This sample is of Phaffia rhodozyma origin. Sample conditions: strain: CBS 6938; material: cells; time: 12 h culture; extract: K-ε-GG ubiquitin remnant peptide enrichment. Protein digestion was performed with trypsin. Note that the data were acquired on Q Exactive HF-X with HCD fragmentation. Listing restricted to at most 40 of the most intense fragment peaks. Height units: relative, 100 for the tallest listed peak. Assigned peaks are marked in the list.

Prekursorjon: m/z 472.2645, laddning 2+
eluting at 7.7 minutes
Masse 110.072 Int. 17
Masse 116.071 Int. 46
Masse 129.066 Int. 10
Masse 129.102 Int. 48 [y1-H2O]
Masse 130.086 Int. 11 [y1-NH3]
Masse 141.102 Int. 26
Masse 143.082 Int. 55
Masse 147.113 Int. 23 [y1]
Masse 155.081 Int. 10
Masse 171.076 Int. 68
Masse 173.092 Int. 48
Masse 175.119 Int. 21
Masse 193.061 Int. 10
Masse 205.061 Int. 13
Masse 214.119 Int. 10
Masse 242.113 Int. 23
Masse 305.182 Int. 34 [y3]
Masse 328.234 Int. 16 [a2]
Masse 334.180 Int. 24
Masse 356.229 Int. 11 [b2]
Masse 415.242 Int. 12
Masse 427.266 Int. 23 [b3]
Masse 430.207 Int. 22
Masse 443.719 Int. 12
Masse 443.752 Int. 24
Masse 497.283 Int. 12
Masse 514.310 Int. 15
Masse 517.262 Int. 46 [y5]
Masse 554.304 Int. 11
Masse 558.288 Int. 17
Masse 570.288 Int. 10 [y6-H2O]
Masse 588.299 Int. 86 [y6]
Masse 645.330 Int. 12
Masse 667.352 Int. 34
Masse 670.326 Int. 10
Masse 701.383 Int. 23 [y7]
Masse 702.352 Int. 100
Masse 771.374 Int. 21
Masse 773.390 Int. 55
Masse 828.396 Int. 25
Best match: K(gg)LAPDGTK [99%]
Molecular formula: C40H70N12O14; Precursor mass error: +1.1 ppm; Intensity explained: 30%; Bond coverage: 5 of 7; Organism: Phaffia rhodozyma